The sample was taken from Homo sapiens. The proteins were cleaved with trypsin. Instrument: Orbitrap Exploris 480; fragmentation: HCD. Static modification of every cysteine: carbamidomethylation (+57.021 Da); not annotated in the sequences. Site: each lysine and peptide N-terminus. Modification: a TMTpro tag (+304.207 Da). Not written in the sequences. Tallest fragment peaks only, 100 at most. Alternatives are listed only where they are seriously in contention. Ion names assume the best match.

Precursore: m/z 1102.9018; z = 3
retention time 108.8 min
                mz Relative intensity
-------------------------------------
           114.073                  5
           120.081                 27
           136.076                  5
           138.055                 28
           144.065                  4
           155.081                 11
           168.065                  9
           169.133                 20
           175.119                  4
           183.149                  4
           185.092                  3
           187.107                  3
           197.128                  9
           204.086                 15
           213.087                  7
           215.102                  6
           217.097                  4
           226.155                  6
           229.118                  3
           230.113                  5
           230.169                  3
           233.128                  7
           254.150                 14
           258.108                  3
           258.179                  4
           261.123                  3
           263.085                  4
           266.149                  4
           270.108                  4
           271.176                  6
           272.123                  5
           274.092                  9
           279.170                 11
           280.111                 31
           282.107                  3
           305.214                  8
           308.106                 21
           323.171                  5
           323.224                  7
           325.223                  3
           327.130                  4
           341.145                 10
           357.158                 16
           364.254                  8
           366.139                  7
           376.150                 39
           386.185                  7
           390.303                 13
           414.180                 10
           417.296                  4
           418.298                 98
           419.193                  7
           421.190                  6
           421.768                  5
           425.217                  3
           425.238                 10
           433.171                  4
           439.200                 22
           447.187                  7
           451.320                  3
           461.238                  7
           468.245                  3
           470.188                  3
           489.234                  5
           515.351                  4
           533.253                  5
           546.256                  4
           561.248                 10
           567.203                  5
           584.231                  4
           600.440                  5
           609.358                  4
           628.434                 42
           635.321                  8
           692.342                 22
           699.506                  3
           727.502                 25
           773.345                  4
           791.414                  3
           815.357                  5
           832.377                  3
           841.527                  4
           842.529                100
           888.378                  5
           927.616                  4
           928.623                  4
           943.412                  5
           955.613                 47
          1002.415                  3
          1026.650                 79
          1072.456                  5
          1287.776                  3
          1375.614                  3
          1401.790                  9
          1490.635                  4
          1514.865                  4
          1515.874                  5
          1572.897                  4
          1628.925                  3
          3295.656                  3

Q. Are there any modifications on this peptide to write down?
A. No modifications to list.

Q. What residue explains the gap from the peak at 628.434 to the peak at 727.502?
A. Between the peaks lies a gap of 99.068, matching valine (V), for which the residue mass is 99.068.

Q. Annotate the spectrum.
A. 120.081 imm(F); 136.076 imm(Y); 155.081 internal GP; 169.133 internal PV-CO; 185.092 internal PD-CO; 187.107 internal VD-CO; 197.128 internal PV; 213.087 internal PD; 215.102 internal VD; 229.118 internal DI; 230.113 internal QE-CO; 233.128 internal PY-CO; 254.150 internal VGP; 258.108 internal QE; 261.123 internal PY; 270.108 internal GPD; 272.123 internal GVD; 279.170 y2; 280.111 internal CF-CO; 305.214 cleaved tag; 308.106 internal CF; 327.130 internal GGPD; 341.145 internal PDQ; 357.158 internal PVC; 376.150 internal PYD; 390.303 a1; 414.180 internal GPVC; 418.298 b1; 419.193 internal FGVD; 421.190 y3-H2O; 425.238 internal PIVD; 439.200 y3; 447.187 internal APYD; 470.188 internal PDQE; 489.234 internal PYDI; 515.351 b2; 546.256 internal PYDIG; 600.440 a3; 609.358 internal PIVDIA; 628.434 b3; 635.321 y5; 692.342 y6; 699.506 a4; 727.502 b4; 791.414 y7; 842.529 b5; 927.616 a6; 928.623 a6 isotope; 955.613 b6; 1026.650 b7; 1401.790 b10; 1514.865 b11; 1515.874 b11 isotope; 1628.925 b13

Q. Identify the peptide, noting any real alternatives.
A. LPIVDIAPYDIGGPDQEFGVDVGPVCFL
Estimated confidence: 0.99
Also possible: none found

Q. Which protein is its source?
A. Collagen alpha-1(III) chain (COL3A1, P02461), residues 1439 to 1466.

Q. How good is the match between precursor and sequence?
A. With a calculated m/z of 1102.9024, the error comes to -0.6 ppm.

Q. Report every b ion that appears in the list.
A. b1, b2, b3, b4, b5, b6, b7, b10, b11 and b13.